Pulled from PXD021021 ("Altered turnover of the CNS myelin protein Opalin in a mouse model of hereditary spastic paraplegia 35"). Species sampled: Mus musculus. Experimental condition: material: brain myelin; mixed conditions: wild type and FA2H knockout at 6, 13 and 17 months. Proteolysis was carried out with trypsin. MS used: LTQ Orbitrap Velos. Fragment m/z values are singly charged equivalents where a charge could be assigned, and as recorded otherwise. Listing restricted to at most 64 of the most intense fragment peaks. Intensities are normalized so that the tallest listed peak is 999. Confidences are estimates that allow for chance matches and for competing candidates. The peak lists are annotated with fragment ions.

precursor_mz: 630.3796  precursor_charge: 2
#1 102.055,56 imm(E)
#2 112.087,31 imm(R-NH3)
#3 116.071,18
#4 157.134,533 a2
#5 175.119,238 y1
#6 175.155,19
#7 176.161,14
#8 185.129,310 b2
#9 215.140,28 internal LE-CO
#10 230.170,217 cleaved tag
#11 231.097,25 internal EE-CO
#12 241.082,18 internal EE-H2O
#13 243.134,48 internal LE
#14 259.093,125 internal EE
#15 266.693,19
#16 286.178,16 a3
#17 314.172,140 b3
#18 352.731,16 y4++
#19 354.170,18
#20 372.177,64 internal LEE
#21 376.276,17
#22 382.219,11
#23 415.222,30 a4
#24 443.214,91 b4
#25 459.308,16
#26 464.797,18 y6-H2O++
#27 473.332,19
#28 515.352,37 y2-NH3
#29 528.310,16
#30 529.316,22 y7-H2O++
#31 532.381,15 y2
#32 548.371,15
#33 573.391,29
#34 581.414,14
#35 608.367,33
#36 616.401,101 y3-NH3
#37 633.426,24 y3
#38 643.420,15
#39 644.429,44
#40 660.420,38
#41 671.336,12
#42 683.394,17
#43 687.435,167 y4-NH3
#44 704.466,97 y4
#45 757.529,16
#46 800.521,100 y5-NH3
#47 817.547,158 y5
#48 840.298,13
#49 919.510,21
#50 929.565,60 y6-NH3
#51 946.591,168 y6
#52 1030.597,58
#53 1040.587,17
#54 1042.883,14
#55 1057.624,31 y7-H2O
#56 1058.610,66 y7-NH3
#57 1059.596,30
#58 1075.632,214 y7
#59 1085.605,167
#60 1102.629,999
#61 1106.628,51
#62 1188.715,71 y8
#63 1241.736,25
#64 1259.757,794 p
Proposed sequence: ALEELATK[TMT6plex]R
Estimated probability: 0.99
Precursor error: -0.1 ppm; Matched intensity: 70%; Taxon: Mus musculus; Observed mass: 1258.745 Da